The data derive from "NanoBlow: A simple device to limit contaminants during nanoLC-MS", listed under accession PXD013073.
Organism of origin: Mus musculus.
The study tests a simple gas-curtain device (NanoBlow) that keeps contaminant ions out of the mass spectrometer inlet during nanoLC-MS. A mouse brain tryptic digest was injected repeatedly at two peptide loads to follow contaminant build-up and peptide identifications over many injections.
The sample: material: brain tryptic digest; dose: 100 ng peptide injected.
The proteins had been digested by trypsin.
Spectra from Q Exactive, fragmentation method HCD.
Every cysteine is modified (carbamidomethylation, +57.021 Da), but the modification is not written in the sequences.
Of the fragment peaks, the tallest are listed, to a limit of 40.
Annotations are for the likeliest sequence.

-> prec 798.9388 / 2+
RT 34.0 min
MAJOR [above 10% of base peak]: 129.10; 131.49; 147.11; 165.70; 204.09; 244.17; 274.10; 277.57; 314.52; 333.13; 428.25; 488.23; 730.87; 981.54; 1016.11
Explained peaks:
ion	m/z
y1	147.11
y2	244.17
y4	428.25
y9	981.54
b3	274.10
b5	488.23
y1-H2O	129.10
Sequence: SEGITKPSLQQPSPK [90%]
Calculated mass: 1595.8519 Da | Precursor error: +7.0 ppm | Explained intensity: 51% | Backbone bonds with an ion: 6 of 14